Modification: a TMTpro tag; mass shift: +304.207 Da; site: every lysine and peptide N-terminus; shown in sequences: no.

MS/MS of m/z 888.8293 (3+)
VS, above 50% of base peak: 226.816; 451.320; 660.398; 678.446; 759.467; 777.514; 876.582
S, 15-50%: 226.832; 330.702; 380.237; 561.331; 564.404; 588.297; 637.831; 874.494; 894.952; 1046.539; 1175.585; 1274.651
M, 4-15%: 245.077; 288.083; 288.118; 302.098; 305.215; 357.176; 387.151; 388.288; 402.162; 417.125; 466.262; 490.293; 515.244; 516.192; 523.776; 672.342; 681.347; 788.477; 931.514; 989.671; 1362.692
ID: GQAVVN[+0.9840]GDEVSAENIVVNLK
Certainty: firm
Modifications: deamidation on N6
Calculated monoisotopic mass: 2663.4627 Da
Share of listed intensity explained: 73%
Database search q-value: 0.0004
Protein's organism: Bdellovibrio bacteriovorus
Precursor neutral mass: 2663.466 Da
Peaks accounted for:
* 245.077 = internal DE
* 288.083 = internal N[+0.9840]GD
* 288.118 = internal SAE
* 302.098 = internal GDE
* 305.215 = tag ion
* 357.176 = internal ENI
* 387.151 = internal VN[+0.9840]GD
* 402.162 = internal SAEN
* 417.125 = internal N[+0.9840]GDE
* 451.320 = y1
* 490.293 = b2
* 561.331 = b3
* 564.404 = y2
* 660.398 = b4
* 678.446 = y3
* 759.467 = b5
* 777.514 = y4
* 874.494 = b6
* 876.582 = y5
* 931.514 = b7
* 989.671 = y6
* 1046.539 = b8
* 1175.585 = b9
* 1274.651 = b10

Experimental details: Protease for the digest: trypsin. What were the spectra measured on? Orbitrap Fusion Lumos.